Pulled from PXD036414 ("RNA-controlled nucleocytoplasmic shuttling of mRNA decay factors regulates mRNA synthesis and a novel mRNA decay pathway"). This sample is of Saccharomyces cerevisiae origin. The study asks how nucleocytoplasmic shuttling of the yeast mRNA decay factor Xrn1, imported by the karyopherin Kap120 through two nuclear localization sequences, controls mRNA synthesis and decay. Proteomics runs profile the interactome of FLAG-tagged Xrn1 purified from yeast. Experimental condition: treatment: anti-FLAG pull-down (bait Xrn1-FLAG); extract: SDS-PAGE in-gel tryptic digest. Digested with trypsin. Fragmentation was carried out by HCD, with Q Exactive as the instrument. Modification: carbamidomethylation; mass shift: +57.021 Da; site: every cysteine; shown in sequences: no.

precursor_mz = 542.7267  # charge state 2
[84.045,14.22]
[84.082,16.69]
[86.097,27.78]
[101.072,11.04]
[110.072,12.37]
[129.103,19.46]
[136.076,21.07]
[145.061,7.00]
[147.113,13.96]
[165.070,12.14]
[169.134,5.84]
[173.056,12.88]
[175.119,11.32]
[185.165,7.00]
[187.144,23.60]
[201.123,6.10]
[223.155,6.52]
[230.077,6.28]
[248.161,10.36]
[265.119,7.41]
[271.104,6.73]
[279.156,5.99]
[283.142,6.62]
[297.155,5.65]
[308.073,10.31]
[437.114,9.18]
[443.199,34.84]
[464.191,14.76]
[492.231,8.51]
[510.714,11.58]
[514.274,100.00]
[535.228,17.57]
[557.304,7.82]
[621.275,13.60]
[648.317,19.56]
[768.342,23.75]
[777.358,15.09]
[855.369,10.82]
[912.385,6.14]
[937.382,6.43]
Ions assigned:
147.113  y1
248.161  y2
492.231  y4
621.275  y5
768.342  y6
855.369  y7
173.056  b2
230.077  b3
129.103  y1-H2O
145.061  a2
84.045  imm. E-H2O
84.082  imm. K-NH3
Interpretation: GN[Deamidated]GSFEDETK, 0.95
Modifications: deamidation on N2
Mass error: +2.9 ppm
Matched intensity: 27%
Cleavages seen: 7 of 9
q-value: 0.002
Measured neutral mass: 1083.439 Da
Order not fixed by the main ion series: G1-N2, D7-E8